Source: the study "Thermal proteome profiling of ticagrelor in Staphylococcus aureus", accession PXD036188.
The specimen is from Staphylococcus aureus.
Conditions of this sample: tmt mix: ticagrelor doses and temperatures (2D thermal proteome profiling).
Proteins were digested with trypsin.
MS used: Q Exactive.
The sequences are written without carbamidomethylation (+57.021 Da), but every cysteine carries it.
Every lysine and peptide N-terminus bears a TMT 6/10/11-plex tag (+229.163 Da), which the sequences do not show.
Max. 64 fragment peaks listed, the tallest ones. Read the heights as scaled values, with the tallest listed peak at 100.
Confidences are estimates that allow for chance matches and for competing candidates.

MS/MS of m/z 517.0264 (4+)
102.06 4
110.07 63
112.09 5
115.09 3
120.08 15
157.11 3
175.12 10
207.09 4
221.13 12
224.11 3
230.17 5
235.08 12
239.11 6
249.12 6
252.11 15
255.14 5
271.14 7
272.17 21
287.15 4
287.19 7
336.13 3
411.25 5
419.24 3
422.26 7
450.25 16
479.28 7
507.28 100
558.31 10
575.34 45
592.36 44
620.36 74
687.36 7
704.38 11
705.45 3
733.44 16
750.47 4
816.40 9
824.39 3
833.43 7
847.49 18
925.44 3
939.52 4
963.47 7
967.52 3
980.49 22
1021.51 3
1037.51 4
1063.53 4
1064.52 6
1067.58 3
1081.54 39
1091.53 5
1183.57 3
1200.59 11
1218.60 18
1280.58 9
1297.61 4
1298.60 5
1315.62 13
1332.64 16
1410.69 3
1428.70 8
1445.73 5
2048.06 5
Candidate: GYGIINHTFEEFRPR (confidence 0.99)
Mods: only the fixed ones; Theoretical neutral mass: 2064.0744 Da; Error: +1.0 ppm; Intensity explained: 89%; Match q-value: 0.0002; Order not fixed by the main ion series: F12-R13
Fragment assignments: 175.12 y1 | 272.17 y2 | 575.34 y4 | 704.38 y5 | 833.43 y6 | 980.49 y7 | 1081.54 y8 | 1218.60 y9 | 1332.64 y10 | 1445.73 y11 | 287.19 b1 | 450.25 b2 | 507.28 b3 | 620.36 b4 | 733.44 b5 | 847.49 b6 | 157.11 y1-18 | 255.14 y2-17 | 411.25 y3-17 | 558.31 y4-17 | 687.36 y5-17 | 816.40 y6-17 | 963.47 y7-17 | 1063.53 y8-18 | 1064.52 y8-17 | 1200.59 y9-18 | 1315.62 y10-17 | 1428.70 y11-17 | 967.52 b7-17 | 1067.58 b8-18 | 422.26 a2 | 479.28 a3 | 592.36 a4 | 705.45 a5 | 221.13 int(TF-28) | 224.11 int(NH-28) | 239.11 int(HT) | 249.12 int(TF) | 252.11 int(NH) | 102.06 immonium E | 110.07 immonium H | 112.09 immonium R-17 | 120.08 immonium F | 230.17 whole tag